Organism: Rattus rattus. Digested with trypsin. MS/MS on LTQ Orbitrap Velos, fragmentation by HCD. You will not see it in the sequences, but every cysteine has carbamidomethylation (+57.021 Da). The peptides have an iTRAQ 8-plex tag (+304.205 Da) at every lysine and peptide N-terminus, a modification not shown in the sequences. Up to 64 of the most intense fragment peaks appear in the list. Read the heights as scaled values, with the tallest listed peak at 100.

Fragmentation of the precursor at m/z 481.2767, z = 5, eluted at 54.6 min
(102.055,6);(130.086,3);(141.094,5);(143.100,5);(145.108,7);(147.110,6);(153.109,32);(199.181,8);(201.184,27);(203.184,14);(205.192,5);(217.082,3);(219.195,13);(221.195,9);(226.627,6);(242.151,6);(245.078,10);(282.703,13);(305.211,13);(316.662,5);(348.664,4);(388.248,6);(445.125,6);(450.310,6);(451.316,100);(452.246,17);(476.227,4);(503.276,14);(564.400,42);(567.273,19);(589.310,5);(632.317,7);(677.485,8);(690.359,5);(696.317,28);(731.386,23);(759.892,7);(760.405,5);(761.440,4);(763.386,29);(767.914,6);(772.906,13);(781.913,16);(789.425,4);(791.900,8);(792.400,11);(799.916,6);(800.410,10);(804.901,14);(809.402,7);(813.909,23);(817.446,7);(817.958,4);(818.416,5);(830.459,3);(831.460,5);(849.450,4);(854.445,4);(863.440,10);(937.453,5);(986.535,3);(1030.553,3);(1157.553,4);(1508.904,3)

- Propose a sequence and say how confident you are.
  M(ox)DELQLFRGDTVLLK
Match probability: 0.99

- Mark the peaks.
  451.316 y1 | 564.400 y2 | 282.703 y2^2+ | 677.485 y3 | 452.246 b1 | 567.273 b2 | 696.317 b3 | 809.402 b4 | 937.453 b5 | 763.386 b10^2+ | 813.909 b11^2+ | 863.440 b12^2+ | 503.276 b2-CH4SO | 632.317 b3-CH4SO | 986.535 b6-CH4SO | 804.901 b11-H2O^2+ | 854.445 b12-H2O^2+ | 217.082 DT internal | 242.151 LQ internal | 245.078 DE internal | 476.227 FRGD internal | 102.055 immonium E | 305.211 tag ion